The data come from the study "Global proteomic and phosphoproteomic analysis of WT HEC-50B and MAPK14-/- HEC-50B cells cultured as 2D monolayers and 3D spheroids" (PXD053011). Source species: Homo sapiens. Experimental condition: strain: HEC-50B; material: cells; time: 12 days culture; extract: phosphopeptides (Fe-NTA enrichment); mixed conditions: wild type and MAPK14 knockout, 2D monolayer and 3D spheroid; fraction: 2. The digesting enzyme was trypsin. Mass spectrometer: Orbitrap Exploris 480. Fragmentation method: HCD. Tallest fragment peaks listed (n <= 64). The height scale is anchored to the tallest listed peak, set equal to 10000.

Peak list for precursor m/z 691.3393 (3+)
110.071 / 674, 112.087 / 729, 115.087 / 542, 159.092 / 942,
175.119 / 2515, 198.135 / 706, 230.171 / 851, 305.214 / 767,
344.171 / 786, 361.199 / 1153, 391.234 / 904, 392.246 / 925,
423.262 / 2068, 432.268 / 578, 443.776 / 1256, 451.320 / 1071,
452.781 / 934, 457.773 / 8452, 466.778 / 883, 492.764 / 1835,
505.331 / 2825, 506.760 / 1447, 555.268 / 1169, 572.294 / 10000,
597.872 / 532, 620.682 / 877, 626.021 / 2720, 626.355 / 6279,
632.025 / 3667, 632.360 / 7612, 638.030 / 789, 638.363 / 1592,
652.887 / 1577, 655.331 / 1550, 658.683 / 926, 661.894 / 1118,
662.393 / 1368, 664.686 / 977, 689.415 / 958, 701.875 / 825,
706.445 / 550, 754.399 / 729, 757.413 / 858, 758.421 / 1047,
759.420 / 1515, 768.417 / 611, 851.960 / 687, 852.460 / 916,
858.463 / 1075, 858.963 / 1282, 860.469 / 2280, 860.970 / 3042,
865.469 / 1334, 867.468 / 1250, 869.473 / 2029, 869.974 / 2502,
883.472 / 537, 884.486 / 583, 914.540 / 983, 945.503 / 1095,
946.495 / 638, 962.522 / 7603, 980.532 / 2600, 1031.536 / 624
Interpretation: (tmtpro)-SLPSRS(ph)PPIT(ph)PNWR
Confidence: 0.99
Modifications: a TMTpro tag on the N-terminus, phosphorylation on S6 and phosphorylation on T10; Precursor mass error: -0.8 ppm; Share of listed intensity explained: 43%; Protein: Tyrosine-protein phosphatase non-receptor type 3 (PTPN3, P26045); Residues: 367-380; Taxon: Homo sapiens
Peak assignments: 112.087 immonium R-NH3, 159.092 immonium W, 175.119 y1, 305.214 cleaved tag, 344.171 y2-NH3, 361.199 y2, 392.246 b1, 423.262 b5++, 457.773 b6-H3PO4++, 505.331 b2, 506.760 b6++, 555.268 y4-NH3, 572.294 y4, 655.331 y5-H3PO4, 658.683 parent-H3PO4+++, 689.415 b4, 701.875 b10-H3PO4++, 768.417 y6-H3PO4, 865.469 y7-H3PO4, 914.540 b6-H3PO4, 962.522 y8-H3PO4